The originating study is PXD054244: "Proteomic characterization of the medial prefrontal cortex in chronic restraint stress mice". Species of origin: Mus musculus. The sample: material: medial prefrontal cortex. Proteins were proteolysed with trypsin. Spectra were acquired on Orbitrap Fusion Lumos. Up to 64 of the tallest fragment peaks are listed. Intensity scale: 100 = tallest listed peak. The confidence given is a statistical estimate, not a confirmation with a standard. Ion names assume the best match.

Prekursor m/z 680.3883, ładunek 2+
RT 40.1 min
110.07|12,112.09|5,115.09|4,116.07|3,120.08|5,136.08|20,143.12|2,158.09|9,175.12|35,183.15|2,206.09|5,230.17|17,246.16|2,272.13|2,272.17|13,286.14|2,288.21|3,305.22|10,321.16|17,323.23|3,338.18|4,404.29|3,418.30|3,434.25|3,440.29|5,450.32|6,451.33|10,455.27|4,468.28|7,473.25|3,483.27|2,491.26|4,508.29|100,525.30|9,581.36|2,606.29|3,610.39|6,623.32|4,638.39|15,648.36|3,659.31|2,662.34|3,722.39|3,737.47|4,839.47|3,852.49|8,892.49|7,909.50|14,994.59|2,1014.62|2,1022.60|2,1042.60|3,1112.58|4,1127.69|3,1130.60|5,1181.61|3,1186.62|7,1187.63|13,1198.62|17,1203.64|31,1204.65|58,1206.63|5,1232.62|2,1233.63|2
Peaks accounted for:
- 112.09: imm. R-NH3
- 136.08: imm. Y
- 158.09: y1-NH3
- 175.12: y1
- 286.14: DGI internal
- 305.22: whole tag
- 321.16: y2-NH3
- 338.18: y2
- 440.29: a1
- 468.28: b1
- 491.26: y4-NH3
- 508.29: y4
- 525.30: b2
- 606.29: y5-NH3
- 610.39: a3
- 623.32: y5
- 638.39: b3
- 852.49: b5
- 892.49: y8
- 909.50: b6
Candidate: [TMTpro]-YGIVDGIYR - almost certain
Mods: a TMTpro tag on the N-terminus
Molecular formula: C57[13C]7H99N13[15N]2O17
Monoisotopic mass: 1358.7519 Da
Precursor error: +7.5 ppm
Measured neutral mass: 1358.762 Da